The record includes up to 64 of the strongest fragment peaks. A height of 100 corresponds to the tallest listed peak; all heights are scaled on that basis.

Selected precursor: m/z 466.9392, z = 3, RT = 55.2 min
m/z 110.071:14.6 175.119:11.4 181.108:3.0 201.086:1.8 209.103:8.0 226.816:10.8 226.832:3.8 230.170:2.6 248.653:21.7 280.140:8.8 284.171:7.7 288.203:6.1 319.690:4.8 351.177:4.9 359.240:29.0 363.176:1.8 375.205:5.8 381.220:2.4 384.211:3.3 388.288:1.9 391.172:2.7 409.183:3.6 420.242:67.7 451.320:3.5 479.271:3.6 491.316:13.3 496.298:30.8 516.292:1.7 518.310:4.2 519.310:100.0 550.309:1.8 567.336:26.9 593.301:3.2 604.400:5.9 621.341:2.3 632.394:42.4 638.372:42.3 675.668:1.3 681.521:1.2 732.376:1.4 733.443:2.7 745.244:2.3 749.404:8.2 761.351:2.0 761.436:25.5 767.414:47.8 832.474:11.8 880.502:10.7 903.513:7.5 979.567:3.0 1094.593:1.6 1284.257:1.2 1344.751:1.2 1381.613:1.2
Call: (+304.21)-DVIEAAHALR - 99%
Chemical formula: C55[13C]7H104N16[15N]2O18 | Monoisotopic mass: 1397.7952 Da | Precursor error: +0.4 ppm | Backbone bonds with an ion: 9 of 9 | Precursor neutral mass: 1397.796 Da | Order taken from the database: none
Assigned peaks: 110.071 [imm H], 175.119 [y1], 181.108 [int AH-CO], 201.086 [int EA], 209.103 [int AH], 248.653 [y4^2], 280.140 [int AAH], 284.171 [y5^2], 288.203 [y2], 319.690 [y6^2], 351.177 [int AAHA], 359.240 [y3], 375.205 [y7-H2O^2], 384.211 [y7^2], 409.183 [int EAAH], 420.242 [b1], 479.271 [y4-NH3], 491.316 [a2], 496.298 [y4], 519.310 [b2], 550.309 [y5-NH3], 567.336 [y5], 604.400 [a3], 621.341 [y6-NH3], 632.394 [b3], 638.372 [y6], 733.443 [a4], 749.404 [y7-H2O], 761.436 [b4], 767.414 [y7], 832.474 [b5], 880.502 [y8], 903.513 [b6], 979.567 [y9]

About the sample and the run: For digestion, trypsin was used. The measurements were made on Orbitrap Fusion Lumos.